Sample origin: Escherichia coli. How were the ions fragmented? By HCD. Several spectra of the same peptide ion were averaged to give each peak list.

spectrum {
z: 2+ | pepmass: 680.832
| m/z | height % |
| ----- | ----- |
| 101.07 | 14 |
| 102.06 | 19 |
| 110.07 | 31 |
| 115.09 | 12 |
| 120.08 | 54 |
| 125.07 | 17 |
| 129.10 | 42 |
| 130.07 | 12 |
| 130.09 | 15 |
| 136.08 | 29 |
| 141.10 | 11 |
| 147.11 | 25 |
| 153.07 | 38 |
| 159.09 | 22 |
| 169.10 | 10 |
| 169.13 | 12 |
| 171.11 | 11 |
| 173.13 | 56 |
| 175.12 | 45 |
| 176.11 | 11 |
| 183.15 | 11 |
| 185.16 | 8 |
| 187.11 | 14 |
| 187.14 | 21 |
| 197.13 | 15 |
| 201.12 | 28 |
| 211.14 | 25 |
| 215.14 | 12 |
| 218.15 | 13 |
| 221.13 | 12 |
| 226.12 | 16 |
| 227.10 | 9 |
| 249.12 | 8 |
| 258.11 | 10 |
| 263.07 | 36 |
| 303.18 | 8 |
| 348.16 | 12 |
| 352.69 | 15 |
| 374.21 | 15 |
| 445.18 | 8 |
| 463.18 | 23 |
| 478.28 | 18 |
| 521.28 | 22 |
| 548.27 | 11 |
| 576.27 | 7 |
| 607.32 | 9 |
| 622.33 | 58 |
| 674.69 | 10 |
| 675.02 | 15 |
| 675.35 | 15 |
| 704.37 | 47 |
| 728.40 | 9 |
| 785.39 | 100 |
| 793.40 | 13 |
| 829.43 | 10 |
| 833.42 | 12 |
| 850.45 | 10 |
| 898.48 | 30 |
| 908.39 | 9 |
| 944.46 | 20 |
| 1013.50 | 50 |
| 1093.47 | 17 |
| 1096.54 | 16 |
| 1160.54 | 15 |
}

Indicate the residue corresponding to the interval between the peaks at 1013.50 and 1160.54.
It works out to 147.04, which fits methionine (M) with oxidation (residue mass 147.04).

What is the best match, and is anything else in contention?
SLM(ox)DLYTFAQR (confidence 99%)

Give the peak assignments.
  101.07 Imm-Q
  120.08 Imm-F
  136.08 Imm-Y
  173.13 a2
  175.12 y1
  201.12 b2
  221.13 internal TF-CO
  249.12 internal TF
  263.07 internal M(ox)D
  303.18 y2
  348.16 b3
  374.21 y3
  445.18 b4-H2O
  463.18 b4
  521.28 y4
  548.27 a5
  576.27 b5
  622.33 y5
  785.39 y6
  898.48 y7
  1013.50 y8
  1096.54 y9-CH4SO
  1160.54 y9